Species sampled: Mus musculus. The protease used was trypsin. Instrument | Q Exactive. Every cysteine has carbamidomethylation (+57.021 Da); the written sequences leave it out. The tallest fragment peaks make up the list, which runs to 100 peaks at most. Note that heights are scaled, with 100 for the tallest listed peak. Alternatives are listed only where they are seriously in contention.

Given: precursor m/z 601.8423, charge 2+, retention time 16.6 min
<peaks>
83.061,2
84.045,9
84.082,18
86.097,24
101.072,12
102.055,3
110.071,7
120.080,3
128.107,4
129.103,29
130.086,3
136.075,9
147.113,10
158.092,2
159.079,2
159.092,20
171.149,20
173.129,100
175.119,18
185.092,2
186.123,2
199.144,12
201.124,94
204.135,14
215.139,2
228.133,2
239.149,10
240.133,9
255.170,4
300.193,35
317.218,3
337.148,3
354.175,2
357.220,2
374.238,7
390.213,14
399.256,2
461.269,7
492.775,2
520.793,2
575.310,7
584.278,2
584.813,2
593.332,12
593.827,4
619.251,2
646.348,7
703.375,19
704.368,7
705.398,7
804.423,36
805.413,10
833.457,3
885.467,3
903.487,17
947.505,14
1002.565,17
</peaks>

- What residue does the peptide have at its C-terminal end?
  K = lysine.

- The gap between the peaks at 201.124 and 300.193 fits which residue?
  The residue matching the gap of 99.069 is valine (V), residue mass 99.068.

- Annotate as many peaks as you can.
  147.113 [y1] | 204.135 [y2] | 317.218 [y3] | 374.238 [y4] | 461.269 [y5] | 575.310 [y6] | 646.348 [y7] | 703.375 [y8] | 804.423 [y9] | 903.487 [y10] | 1002.565 [y11] | 201.124 [b2] | 300.193 [b3] | 399.256 [b4] | 129.103 [y1-H2O] | 130.086 [y1-NH3] | 186.123 [y2-H2O] | 357.220 [y4-NH3] | 885.467 [y10-H2O] | 492.775 [y11-H2O^2] | 173.129 [a2] | 593.332 [p-NH3^2] | 171.149 [internal VV-CO] | 199.144 [internal VV] | 228.133 [internal GIG] | 84.082 [K-NH3 immonium] | 86.097 [L/I immonium]

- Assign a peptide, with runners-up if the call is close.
  1) TVVVTGANSGIGK 99%